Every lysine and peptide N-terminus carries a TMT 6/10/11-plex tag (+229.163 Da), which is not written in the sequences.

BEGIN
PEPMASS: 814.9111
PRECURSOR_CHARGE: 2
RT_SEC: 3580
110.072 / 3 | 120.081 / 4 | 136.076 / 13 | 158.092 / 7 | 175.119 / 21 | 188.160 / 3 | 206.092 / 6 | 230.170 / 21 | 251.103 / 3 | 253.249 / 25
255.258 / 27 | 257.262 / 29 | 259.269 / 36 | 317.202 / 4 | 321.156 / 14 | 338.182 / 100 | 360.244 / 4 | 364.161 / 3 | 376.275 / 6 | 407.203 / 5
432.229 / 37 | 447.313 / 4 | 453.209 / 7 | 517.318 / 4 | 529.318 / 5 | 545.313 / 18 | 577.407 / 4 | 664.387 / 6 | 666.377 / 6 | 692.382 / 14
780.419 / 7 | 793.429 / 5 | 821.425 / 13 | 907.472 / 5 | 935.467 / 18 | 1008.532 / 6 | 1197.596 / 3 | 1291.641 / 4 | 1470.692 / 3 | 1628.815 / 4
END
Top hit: SDLFENLQN[Deamidated]YR
Posterior probability: 99%
Mods: deamidation on N9
Chemical formula: C69[13C]4H110N17[15N]O24
Precursor error: +1.9 ppm
Intensity explained: 64%
Precursor neutral mass: 1627.808 Da
Order not shown by the fragments: L7-Q8
Ions assigned:
ion	m/z
F immonium	120.08
Y immonium	136.08
y1-NH3	158.09
y1	175.12
cleaved tag	230.17
b1	317.20
y2-NH3	321.16
y2	338.18
b2	432.23
y3	453.21
a3	517.32
b3	545.31
a4	664.39
b4	692.38
a5	793.43
b5	821.43
a6	907.47
b6	935.47
y9	1197.60
b9	1291.64
prec	1628.82

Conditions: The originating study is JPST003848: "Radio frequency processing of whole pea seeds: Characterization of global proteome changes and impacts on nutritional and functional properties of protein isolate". The biological source of the sample is Lathyrus oleraceus subsp. oleraceus. Digestion of the proteins employed trypsin. Which instrument? Q Exactive.